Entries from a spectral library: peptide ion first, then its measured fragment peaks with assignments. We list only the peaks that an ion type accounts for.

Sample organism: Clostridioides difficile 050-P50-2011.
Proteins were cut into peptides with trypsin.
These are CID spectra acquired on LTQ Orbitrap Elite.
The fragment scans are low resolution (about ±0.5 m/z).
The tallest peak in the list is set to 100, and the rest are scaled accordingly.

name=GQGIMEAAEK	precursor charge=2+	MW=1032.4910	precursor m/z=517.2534
508.52 -> 100 <precursor-H2O^2+>
848.43 -> 90 <y8>
678.31 -> 87 <y6>
849.43 -> 28 <y8 13C>
509.23 -> 22 <precursor-NH3^2+>
679.34 -> 20 <y6 13C>
356.17 -> 19 <b4>
186.03 -> 16 <b2>
328.20 -> 14 <a4>
547.25 -> 12 <y5>
791.37 -> 12 <y7>
243.16 -> 8 <b3>
418.23 -> 7 <y4>
487.22 -> 6 <b5>
169.10 -> 6 <b2-NH3>
347.24 -> 5 <y3>
339.16 -> 5 <b4-NH3>
470.31 -> 4 <b5-NH3>
887.40 -> 4 <b9>
548.33 -> 4 <y5 13C>
488.64 -> 4 <y9^2+>
792.39 -> 4 <y7 13C>
276.17 -> 3 <y2>
357.23 -> 2 <b4 13C>
687.34 -> 2 <b7>
Reliability: 99%

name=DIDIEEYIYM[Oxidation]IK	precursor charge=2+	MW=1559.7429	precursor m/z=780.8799
991.60 -> 100 <b8>
1104.62 -> 100 <y8>
715.42 -> 62 <b6>
723.69 -> 59 <y11^2+>
570.41 -> 52 <y4>
714.64 -> 41 <y11-H2O^2+>
846.55 -> 40 <y6>
683.54 -> 40 <y5>
Reliability: 99%

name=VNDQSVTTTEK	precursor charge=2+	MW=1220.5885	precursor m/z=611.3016
602.09 -> 100 <precursor-H2O^2+>
1008.53 -> 48 <y9>
765.44 -> 35 <y7>
678.46 -> 24 <y6>
893.53 -> 20 <y8>
1009.54 -> 19 <y9 13C>
478.43 -> 12 <y4>
377.30 -> 12 <y3>
457.34 -> 11 <b4>
894.55 -> 9 <y8 13C>
329.21 -> 9 <b3>
Reliability: 99%

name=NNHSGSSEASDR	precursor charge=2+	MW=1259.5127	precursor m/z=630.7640
621.98 -> 100 <precursor-H2O^2+>
516.90 -> 52 <y10^2+>
895.37 -> 33 <y9>
507.90 -> 27 <y10-H2O^2+>
808.35 -> 21 <y8>
896.47 -> 15 <y9 13C>
348.14 -> 11 <b3-H2O>
579.23 -> 10 <b6-H2O>
1032.39 -> 7 <y10>
448.17 -> 7 <y4>
809.44 -> 6 <y8 13C>
366.05 -> 5 <b3>
573.98 -> 4 <y11^2+>
Reliability: 99%

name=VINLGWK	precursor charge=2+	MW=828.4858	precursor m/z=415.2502
617.38 -> 100 <y5>
185.10 -> 29 <a2>
618.37 -> 28 <y5 13C>
213.13 -> 23 <b2>
406.04 -> 16 <precursor-H2O^2+>
327.11 -> 13 <b3>
390.23 -> 13 <y3>
503.33 -> 8 <y4>
730.48 -> 7 <y6>
440.45 -> 4 <b4>
Reliability: 95%

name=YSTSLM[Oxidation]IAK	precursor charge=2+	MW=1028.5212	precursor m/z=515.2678
381.35 -> 100 <y7-H2O^2+>
779.46 -> 55 <y7>
506.10 -> 53 <precursor-H2O^2+>
678.46 -> 19 <y6>
780.51 -> 19 <y7 13C>
251.16 -> 15 <b2>
591.40 -> 11 <y5>
478.29 -> 10 <y4>
223.13 -> 10 <a2>
866.58 -> 8 <y8>
334.20 -> 6 <b3-H2O>
Reliability: 99%